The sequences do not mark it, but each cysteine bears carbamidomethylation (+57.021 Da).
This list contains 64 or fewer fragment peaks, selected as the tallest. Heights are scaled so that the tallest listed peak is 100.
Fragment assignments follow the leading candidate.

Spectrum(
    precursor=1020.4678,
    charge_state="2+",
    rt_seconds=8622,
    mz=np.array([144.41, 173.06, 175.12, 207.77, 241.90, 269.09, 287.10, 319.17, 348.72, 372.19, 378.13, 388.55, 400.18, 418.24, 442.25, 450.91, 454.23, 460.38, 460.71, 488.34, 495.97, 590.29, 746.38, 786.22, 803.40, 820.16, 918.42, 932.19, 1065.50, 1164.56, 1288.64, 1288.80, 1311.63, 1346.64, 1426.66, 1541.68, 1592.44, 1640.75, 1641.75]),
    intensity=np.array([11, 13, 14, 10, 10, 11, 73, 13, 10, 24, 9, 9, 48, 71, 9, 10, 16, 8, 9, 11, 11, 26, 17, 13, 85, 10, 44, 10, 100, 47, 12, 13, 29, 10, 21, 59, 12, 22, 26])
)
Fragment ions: 175.12 (y(1) +R), 319.17 (y(3) +GS), 418.24 (y(4) +V), 590.29 (y(6) +GD), 746.38 (y(8) +GV), 803.40 (y(9) +G), 918.42 (y(10) +D), 1065.50 (y(11) +F), 1164.56 (y(12) +V), 1311.63 (y(13) +F), 1426.66 (y(14) +D), 1541.68 (y(15) +D), 1640.75 (y(16) +V), 173.06 (b(2) +DG), 287.10 (b(3) +N), 400.18 (b(4) +L), 269.09 (b(3)-H2O), 372.19 (a(4)), 1641.75 (y(16) iso1)
Ranking:
1. DGNLVDDFVFDGGVGDVGSR: confident
Backbone bonds with an ion: 15 of 19
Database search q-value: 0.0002
Source protein: L-2-hydroxyglutarate dehydrogenase, mitochondrial (L2HGDH, A0A671X3U8)
Location: 421-440
Order not shown by the fragments: D1-G2, G13-V14, G15-D16, G18-S19

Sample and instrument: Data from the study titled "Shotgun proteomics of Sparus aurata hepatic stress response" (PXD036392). Species sampled: Sparus aurata. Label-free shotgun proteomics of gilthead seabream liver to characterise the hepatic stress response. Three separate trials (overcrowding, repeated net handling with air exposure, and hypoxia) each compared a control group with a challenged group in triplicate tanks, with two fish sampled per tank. Experimental condition: material: liver; trial: hypoxia; time: 48 h. The protease used was trypsin. MS used: Q Exactive.